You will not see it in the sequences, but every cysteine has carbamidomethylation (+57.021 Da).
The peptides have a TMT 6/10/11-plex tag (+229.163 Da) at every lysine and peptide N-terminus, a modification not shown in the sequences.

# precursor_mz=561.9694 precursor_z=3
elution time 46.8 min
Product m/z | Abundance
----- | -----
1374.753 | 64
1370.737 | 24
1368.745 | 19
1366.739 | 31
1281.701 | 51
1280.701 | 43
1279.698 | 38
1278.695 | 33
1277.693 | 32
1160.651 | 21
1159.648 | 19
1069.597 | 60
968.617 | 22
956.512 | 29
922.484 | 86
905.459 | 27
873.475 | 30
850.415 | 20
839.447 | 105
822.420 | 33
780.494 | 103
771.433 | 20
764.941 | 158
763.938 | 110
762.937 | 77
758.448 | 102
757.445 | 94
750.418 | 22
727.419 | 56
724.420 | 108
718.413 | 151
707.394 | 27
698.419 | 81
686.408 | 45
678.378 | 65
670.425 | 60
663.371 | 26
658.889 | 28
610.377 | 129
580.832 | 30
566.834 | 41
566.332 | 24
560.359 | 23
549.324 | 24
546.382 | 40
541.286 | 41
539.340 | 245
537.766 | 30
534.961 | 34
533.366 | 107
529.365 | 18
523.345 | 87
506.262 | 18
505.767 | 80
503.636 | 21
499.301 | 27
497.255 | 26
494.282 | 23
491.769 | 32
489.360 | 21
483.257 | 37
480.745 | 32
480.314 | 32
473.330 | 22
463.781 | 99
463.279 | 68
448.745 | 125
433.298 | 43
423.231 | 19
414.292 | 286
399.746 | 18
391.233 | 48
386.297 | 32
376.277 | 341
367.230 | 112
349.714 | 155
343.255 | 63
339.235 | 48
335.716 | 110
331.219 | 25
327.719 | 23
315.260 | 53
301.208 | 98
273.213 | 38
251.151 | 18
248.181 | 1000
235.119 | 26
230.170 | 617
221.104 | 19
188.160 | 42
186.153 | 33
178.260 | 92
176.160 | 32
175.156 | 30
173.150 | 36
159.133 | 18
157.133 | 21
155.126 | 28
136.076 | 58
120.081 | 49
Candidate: ALFHM(+15.99)DNAYK (99%)
Elemental formula: C71[13C]8H120N16[15N]2O20S; Monoisotopic mass: 1682.8856 Da; Explained intensity: 38%; Cleavages seen: 8 of 9; Residues whose order the peaks leave open: F3-H4
Peak annotations: 376.277 [y1], 539.340 [y2], 610.377 [y3], 724.420 [y4], 839.447 [y5], 301.208 [b1], 414.292 [b2], 698.419 [b4], 349.714 [b4(2+)], 423.231 [b5(2+)], 480.745 [b6(2+)], 537.766 [b7(2+)], 707.394 [y4-NH3], 822.420 [y5-NH3], 922.484 [y6-CH4SO], 273.213 [a1], 386.297 [a2], 533.366 [a3], 670.425 [a4], 120.081 [Imm-F], 136.076 [Imm-Y], 230.170 [intact tag]

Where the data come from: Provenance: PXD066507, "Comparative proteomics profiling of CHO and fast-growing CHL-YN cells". The sample was taken from Cricetulus griseus. Sample conditions: tmt channels: CHO-K1-IgG cells, CHL-YN-IgG cells, lung tissue (triplicates); fraction: 24. Peptides were generated by digestion with trypsin. The fragmentation method was HCD, and the measurements were made on Orbitrap Fusion Lumos.